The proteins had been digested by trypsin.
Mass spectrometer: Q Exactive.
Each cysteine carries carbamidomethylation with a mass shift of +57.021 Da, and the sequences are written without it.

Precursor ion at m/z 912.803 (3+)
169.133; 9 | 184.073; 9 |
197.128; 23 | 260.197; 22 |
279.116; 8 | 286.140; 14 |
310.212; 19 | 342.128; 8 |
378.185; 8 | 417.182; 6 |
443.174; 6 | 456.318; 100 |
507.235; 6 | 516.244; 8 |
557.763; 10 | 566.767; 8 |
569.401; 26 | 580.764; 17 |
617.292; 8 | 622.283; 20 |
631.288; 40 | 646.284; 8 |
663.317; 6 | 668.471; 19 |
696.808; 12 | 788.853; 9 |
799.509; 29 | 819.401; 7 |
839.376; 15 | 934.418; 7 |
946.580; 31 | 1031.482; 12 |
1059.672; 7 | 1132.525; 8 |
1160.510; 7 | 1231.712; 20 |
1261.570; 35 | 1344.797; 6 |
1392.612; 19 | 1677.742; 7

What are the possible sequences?
TPEDIRDGFTEMLGDLFMVLPVIK 99%

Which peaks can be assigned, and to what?
169.133: PV-CO internal, 197.128: PV internal, 260.197: y_2, 279.116: FM internal, 286.140: LGD internal, 310.212: VLP internal, 342.128: PED internal, 378.185: FMV internal, 417.182: MLGD internal, 443.174: b_4, 456.318: y_4, 507.235: b_9-H2O^2, 516.244: b_9^2, 557.763: b_10-H2O^2, 566.767: b_10^2, 569.401: y_5, 622.283: b_11-H2O^2, 631.288: b_11^2, 668.471: y_6, 696.808: b_12^2, 799.509: y_7, 839.376: b_15^2, 946.580: y_8, 1031.482: b_9, 1059.672: y_9, 1132.525: b_10, 1231.712: y_11, 1261.570: b_11, 1344.797: y_12, 1392.612: b_12, 1677.742: b_15

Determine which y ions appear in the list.
y2, y4, y5, y6, y7, y8, y9, y11 and y12.

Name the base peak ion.
The ion y_4 accounts for m/z 456.318: the last 4 residues (PVIK), charge 1+.

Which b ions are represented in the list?
b4, b9, b10, b11, b12 and b15.